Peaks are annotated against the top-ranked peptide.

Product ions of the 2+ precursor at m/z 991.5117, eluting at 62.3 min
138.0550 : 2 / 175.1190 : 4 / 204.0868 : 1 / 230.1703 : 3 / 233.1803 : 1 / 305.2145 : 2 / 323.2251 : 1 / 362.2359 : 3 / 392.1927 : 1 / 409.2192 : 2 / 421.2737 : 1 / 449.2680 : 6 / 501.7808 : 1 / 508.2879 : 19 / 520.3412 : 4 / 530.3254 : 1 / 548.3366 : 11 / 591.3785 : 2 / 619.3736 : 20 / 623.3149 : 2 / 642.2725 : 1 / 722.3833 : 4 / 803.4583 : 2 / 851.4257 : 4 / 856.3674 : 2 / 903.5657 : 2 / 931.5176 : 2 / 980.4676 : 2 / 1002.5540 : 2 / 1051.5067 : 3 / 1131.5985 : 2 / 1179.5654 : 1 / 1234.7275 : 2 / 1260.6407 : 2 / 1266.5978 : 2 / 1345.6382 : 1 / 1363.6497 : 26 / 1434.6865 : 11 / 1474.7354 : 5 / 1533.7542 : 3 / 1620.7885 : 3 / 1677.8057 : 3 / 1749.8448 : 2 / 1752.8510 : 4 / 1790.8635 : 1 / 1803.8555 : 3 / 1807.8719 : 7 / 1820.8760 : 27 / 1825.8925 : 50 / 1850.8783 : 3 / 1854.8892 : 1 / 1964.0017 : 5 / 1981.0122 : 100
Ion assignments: 175.1190 -> y1, 409.2192 -> y3, 508.2879 -> y4, 623.3149 -> y5, 722.3833 -> y6, 851.4257 -> y7, 980.4676 -> y8, 1051.5067 -> y9, 1179.5654 -> y10, 1266.5978 -> y11, 1363.6497 -> y12, 1434.6865 -> y13, 1533.7542 -> y14, 1620.7885 -> y15, 362.2359 -> b1, 449.2680 -> b2, 548.3366 -> b3, 619.3736 -> b4, 803.4583 -> b6, 931.5176 -> b7, 1002.5540 -> b8, 1131.5985 -> b9, 1260.6407 -> b10, 1474.7354 -> b12, 392.1927 -> y3-NH3, 1345.6382 -> y12-H2O, 530.3254 -> b3-H2O, 1790.8635 -> b15-NH3, 421.2737 -> a2, 520.3412 -> a3, 591.3785 -> a4, 642.2725 -> int(PSQAEE), 305.2145 -> tag ion
Possible identities:
1. (+304.21)-GSVAPSQAEEVDVFSR	0.99
Modified residues: a TMTpro tag on the N-terminus | Elemental formula: C79[13C]7H137N21[15N]2O30 | Theoretical neutral mass: 1981.0077 Da | Precursor mass error: +0.6 ppm | Cleavages seen: 14 of 15 | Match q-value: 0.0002 | Measured neutral mass: 1981.009 Da

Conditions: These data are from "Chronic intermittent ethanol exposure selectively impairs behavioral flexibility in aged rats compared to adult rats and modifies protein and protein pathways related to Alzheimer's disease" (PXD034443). Species sampled: Rattus norvegicus. Sample details: material: hippocampus; time: young adult (8 weeks old at start); tmt mix: ethanol gavage and water gavage rats; fraction: 13. The protease here was trypsin. Instrument for these spectra: Q Exactive HF.